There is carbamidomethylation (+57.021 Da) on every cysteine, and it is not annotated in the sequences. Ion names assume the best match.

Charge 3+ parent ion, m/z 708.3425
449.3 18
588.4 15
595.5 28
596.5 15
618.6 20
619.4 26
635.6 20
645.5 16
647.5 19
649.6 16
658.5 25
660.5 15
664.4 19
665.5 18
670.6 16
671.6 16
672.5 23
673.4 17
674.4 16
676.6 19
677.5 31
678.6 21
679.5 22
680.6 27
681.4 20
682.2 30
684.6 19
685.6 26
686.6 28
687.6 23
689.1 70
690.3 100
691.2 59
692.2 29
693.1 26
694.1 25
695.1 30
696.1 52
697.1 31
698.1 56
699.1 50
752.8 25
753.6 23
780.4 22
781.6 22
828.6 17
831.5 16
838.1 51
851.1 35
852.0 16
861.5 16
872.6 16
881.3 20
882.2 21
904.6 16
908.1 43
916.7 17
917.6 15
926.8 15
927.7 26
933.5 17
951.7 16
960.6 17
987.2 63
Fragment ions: y5 = 449.3 | y7 = 619.4 | y8 = 690.3 | y8 isotope = 691.2 | b17++ = 781.6 | b18++ = 838.1 | b20-H2O++ = 908.1 | y10 = 933.5 | b21++ = 960.6 | b22-H2O++ = 987.2
ID: VSISTTM[+15.9949]GAGVAVDQAGLSASAN
Certainty: tentative, 60%
Other candidates: anything else [tentative, 40%]

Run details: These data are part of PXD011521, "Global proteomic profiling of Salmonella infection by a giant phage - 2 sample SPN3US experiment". Peptides were produced with trypsin as the protease. Data acquired on LTQ Orbitrap Velos. Low-resolution MS/MS; allow 0.5 m/z on fragment masses.